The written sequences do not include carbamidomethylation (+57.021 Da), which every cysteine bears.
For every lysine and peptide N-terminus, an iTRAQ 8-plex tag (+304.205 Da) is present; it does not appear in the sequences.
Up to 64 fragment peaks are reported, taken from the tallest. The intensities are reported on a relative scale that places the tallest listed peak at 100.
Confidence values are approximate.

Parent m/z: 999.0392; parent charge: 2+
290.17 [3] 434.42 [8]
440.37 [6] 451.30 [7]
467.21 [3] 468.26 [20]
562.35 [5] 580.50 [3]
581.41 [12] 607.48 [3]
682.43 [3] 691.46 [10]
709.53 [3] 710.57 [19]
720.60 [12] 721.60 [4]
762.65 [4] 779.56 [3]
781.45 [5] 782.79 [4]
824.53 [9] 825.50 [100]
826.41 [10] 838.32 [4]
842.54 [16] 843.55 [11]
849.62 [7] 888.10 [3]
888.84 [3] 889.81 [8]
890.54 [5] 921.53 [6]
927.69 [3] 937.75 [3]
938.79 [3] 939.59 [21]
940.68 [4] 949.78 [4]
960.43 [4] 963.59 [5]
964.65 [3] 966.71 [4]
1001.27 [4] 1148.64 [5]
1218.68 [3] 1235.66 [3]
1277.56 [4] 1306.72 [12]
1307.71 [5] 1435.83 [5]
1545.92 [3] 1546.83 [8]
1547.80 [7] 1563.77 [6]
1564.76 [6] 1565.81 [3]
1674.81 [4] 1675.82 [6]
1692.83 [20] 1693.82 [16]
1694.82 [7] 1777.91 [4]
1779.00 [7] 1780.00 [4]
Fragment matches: y1 = 451.30 | y2 = 607.48 | y3 = 720.60 | y4 = 849.62 | y7 = 1235.66 | y8 = 1306.72 | y9 = 1435.83 | y10 = 1563.77 | b2 = 562.35 | b3 = 691.46 | b5 = 890.54 | b7 = 1148.64 | b8 = 1277.56 | b10 = 1546.83 | y7-NH3 = 1218.68 | y10-H2O = 1545.92 | y3 isotope = 721.60 | y8 isotope = 1307.71 | b10 isotope = 1547.80 | y10 isotope = 1564.76
Sequence: EQEAQEEELRK
Reliability: 99%
Close rivals: -
PTMs: only the fixed ones
Error: -2.4 ppm
Share of listed intensity explained: 23%
Bond coverage: 9 of 10
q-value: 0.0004
Observed mass: 1996.064 Da

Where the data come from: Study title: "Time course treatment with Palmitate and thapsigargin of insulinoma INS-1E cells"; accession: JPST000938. Sample species: Rattus rattus. Experimental condition: material: INS-1E insulinoma cells; strain: INS-1E. Proteins were proteolysed with trypsin. Fragment spectra were generated by CID and measured on LTQ Orbitrap Velos. Fragments were measured at unit resolution, so match them within 0.5 m/z.